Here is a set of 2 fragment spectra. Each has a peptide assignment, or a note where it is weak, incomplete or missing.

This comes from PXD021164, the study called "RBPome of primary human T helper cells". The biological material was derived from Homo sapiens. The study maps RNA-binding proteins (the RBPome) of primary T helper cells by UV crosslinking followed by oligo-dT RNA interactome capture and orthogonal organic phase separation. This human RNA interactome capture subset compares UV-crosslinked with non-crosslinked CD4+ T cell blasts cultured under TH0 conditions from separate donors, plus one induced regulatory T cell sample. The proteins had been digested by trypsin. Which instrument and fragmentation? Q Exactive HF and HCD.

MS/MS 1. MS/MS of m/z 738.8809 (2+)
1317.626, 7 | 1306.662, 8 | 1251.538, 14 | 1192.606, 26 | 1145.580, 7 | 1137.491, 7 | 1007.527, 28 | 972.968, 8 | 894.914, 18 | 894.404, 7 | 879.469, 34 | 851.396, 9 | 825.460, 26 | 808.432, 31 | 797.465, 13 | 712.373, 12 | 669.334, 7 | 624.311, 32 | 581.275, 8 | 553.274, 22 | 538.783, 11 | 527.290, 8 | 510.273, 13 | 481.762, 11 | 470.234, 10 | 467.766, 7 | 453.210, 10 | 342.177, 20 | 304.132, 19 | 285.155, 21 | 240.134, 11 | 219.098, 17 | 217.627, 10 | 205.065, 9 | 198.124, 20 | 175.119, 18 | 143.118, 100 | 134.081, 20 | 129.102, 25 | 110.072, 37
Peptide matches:
  (+57.02)-LNGQQAALASQYR (confidence 0.80)
Annotated peaks: 143.118 (a1), 175.119 (y1), 285.155 (b2), 342.177 (b3), 453.210 (b4-NH3), 470.234 (b4), 553.274 (y4), 624.311 (y5), 669.334 (b6), 808.432 (y7), 879.469 (y8), 1007.527 (y9), 1192.606 (y11), 1306.662 (y12)

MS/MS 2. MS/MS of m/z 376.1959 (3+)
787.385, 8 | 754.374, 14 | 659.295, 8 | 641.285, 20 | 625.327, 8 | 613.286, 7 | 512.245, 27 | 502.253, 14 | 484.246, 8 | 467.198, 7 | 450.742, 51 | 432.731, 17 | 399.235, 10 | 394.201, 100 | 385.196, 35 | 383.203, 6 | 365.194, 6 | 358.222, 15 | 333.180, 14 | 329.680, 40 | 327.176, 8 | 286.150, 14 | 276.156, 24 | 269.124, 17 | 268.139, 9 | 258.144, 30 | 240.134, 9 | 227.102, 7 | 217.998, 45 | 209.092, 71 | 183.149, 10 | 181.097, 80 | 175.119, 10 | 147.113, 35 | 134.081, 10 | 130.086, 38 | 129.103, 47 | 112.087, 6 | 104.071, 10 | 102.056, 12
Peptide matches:
  EPIERPEEK (confidence 0.99)
Molecular formula: C48H79N13O18; Theoretical neutral mass: 1125.5666 Da; Backbone bonds with an ion: 7 of 8; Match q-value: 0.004
Annotated peaks: 102.056 (a1), 112.087 (R-NH3 immonium), 129.103 (y1-H2O), 130.086 (y1-NH3), 147.113 (y1), 209.092 (b2-H2O), 227.102 (b2), 258.144 (y2-H2O), 268.139 (internal-ER-H2O), 276.156 (y2), 286.150 (internal-ER), 329.680 (y5++), 333.180 (y8+++), 365.194 (internal-ERP-H2O), 383.203 (internal-ERP), 385.196 (y6-H2O++), 394.201 (y6++), 399.235 (internal-IER), 450.742 (y7++), 484.246 (y4-H2O), 502.253 (y4), 512.245 (internal-ERPE), 625.327 (b5), 787.385 (y6)